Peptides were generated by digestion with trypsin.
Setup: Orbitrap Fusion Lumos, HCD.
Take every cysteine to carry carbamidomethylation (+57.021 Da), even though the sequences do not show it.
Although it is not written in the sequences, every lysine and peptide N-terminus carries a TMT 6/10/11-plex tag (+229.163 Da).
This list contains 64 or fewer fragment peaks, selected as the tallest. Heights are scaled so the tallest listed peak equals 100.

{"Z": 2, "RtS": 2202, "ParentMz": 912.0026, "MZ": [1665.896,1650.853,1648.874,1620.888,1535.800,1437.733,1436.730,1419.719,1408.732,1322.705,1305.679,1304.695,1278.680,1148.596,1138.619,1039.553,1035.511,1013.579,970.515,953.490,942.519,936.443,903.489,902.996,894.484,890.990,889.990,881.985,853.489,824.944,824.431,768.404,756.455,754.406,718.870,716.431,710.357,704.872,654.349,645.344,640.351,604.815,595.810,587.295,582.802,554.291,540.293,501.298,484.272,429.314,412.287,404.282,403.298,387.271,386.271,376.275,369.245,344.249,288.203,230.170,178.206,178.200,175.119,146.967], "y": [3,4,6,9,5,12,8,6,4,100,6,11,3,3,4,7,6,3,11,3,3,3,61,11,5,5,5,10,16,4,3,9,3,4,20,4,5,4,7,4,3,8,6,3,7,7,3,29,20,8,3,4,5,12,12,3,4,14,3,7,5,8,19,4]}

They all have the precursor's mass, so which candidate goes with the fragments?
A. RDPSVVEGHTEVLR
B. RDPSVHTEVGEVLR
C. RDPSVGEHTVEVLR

Option C: RDPSVGEHTVEVLR.

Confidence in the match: confident, 99%
What each peak is: y1 175.12 | y2 288.20 | y3 387.27 | y6 716.43 | y7 853.49 | y9 1039.55 | y10 1138.62 | y12 1322.71 | y13 1437.73 | b1 386.27 | b2 501.30 | b7 970.52 | b8²⁺ 554.29 | b9²⁺ 604.82 | b10²⁺ 654.35 | b11 1436.73 | b11²⁺ 718.87 | b12 1535.80 | b12²⁺ 768.40 | b13 1648.87 | b13²⁺ 824.94 | y12-H2O 1304.70 | y12-NH3 1305.68 | b2-NH3 484.27 | b7-NH3 953.49 | b9-H2O²⁺ 595.81 | b10-H2O²⁺ 645.34 | b11-NH3²⁺ 710.36 | a7 942.52 | a11 1408.73 | a13 1620.89 | precursor-H2O²⁺ 903.00 | precursor-NH3²⁺ 903.49 | tag ion 230.17